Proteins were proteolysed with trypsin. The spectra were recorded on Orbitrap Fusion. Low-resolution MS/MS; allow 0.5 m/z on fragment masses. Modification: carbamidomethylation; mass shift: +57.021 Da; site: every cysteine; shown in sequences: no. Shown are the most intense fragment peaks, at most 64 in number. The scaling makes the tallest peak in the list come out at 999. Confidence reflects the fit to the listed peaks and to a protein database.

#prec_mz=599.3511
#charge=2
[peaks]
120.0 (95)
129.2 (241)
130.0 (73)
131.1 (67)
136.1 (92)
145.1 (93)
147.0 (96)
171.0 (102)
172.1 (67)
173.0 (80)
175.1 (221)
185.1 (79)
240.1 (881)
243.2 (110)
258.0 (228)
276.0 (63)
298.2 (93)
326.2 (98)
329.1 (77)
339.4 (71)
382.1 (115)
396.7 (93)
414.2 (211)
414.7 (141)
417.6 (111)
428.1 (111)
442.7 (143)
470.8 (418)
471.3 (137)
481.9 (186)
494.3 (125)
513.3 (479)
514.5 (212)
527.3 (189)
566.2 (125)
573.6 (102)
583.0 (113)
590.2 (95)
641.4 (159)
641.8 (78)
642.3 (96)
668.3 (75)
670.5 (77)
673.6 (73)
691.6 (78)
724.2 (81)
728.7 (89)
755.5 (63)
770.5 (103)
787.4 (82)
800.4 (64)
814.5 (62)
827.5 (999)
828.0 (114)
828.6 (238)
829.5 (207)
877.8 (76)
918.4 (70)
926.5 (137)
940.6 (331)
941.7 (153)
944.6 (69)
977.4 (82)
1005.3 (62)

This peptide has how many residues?
11 residues in total.

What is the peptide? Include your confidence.
GSLLGEKPLQR
Match probability: 99%

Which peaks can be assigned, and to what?
b2 = 145.1, y1 = 175.1, b3-H2O = 240.1, b3 = 258.0, y7++ = 414.2, b5 = 428.1, y8++ = 470.8, y4 = 513.3, y9++ = 527.3, p-H2O++ = 590.2, y5 = 641.4, b7-NH3 = 668.3, y6 = 770.5, y7 = 827.5, y8 = 940.6, y8 M+1 = 941.7

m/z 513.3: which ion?
m/z 513.3: y4, the last 4 residues (PLQR), charge 1+.

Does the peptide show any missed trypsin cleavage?
Missed cleavages: none.